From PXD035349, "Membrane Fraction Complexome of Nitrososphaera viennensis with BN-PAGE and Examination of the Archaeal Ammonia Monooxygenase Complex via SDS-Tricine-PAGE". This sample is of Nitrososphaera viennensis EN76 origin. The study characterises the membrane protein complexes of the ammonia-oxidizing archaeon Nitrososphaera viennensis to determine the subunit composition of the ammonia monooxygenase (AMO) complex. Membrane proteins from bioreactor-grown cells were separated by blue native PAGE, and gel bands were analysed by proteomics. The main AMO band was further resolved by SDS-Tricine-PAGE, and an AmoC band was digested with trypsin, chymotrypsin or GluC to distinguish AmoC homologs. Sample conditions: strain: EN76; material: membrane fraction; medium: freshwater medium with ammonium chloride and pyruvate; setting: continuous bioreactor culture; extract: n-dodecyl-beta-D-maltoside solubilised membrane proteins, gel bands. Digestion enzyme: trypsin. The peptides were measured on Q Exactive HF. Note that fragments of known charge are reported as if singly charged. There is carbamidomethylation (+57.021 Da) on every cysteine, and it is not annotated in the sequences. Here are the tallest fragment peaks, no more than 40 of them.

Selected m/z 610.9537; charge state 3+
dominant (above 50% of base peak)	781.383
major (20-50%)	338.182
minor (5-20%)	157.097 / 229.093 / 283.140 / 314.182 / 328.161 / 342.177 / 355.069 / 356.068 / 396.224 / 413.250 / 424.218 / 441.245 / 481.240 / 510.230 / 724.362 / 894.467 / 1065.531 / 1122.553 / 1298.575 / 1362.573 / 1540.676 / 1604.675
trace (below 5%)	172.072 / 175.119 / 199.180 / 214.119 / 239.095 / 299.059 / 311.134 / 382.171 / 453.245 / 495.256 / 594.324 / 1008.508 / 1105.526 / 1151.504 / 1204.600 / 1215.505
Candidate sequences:
1. LLNQFSM[+15.9949]DESGDRFR: 90%
PTMs: oxidation on M7
Theoretical neutral mass: 1829.8366 Da
Error: +1.4 ppm
Source protein: Beta propeller domain containing protein (NVIE_002220, A0A060HML7)
Protein positions: 471-485
Precursor neutral mass: 1829.839 Da
Stretches of unproven order: N3-Q4, S6-F14
Marked peaks: 175.12 (y(1)), 199.18 (a(2)), 1151.50 (y(10)-CH4SO), 1215.51 (y(10)), 1298.58 (y(11)-CH4SO), 1362.57 (y(11)), 1540.68 (y(13)-CH4SO), 1604.68 (y(13))